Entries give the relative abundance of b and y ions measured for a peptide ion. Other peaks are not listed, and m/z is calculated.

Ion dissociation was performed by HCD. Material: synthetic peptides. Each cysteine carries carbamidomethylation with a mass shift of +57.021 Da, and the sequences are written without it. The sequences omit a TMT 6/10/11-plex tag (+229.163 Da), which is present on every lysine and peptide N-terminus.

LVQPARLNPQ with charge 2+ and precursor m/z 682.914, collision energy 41
* 147.076 2700 y1
* 244.129 9902 y2
* 343.254 9702 b1
* 358.172 900 y3
* 442.323 6699 b2
* 447.790 2800 b6++
* 504.332 400 b7++
* 561.353 1801 b8++
* 570.381 10000 b3
* 609.880 500 b9++
* 627.357 400 y5
* 698.394 300 y6
* 738.471 1200 b5
* 795.447 4600 y7
* 923.506 2000 y8
* 1022.574 3799 y9
* 1121.699 400 b8

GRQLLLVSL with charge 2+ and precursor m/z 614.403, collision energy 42
* 132.102 1801 y1
* 219.134 3799 y2
* 287.192 100 b1
* 318.202 200 y3
* 342.721 3501 b4++
* 399.263 10000 b5++
* 443.293 900 b2
* 455.805 9199 b6++
* 505.340 2400 b7++
* 548.856 800 b8++
* 571.351 300 b3
* 684.435 700 b4
* 797.519 2000 b5
* 910.604 1700 b6
* 1009.672 200 b7

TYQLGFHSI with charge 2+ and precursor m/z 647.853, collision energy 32
* 110.071 10000 immonium H
* 219.134 600 y2
* 331.218 500 b1
* 356.193 3501 y3
* 494.281 700 b2
* 503.261 300 y4
* 538.790 6499 b7++
* 560.283 600 y5
* 582.306 5601 b8++
* 622.340 2400 b3
* 673.367 200 y6
* 735.424 1700 b4
* 792.445 6401 b5
* 939.514 9800 b6
* 964.489 100 y8
* 1076.573 200 b7

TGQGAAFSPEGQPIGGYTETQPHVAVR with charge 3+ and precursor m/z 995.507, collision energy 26
* 175.119 1000 y1
* 274.187 500 y2
* 331.218 200 b1
* 339.706 500 y6++
* 345.224 3101 y3
* 444.293 800 y4
* 454.259 300 y8++
* 516.298 500 b3
* 518.780 200 y9++
* 569.304 600 y10++
* 573.319 200 b4
* 581.352 400 y5
* 644.357 1300 b5
* 650.836 400 y11++
* 678.405 5200 y6
* 707.857 2000 y13++
* 715.394 2500 b6
* 764.399 200 y14++
* 806.463 800 y7
* 812.926 10000 y15++
* 862.462 3999 b7
* 876.955 200 y16++
* 905.466 700 y17++
* 907.511 1100 y8
* 949.494 7500 b8
* 1018.513 1500 y19++
* 1036.553 800 y9
* 1062.029 400 y20++
* 1137.601 1300 y10
* 1175.589 900 b10
* 1232.611 700 b11
* 1271.114 300 b23++
* 1300.664 500 y11
* 1320.648 400 b24++
* 1356.167 100 b25++
* 1357.686 900 y12
* 1360.669 4399 b12
* 1405.701 200 b26++
* 1414.707 2200 y13
* 1527.791 300 y14
* 1570.806 300 b14
* 1624.844 1500 y15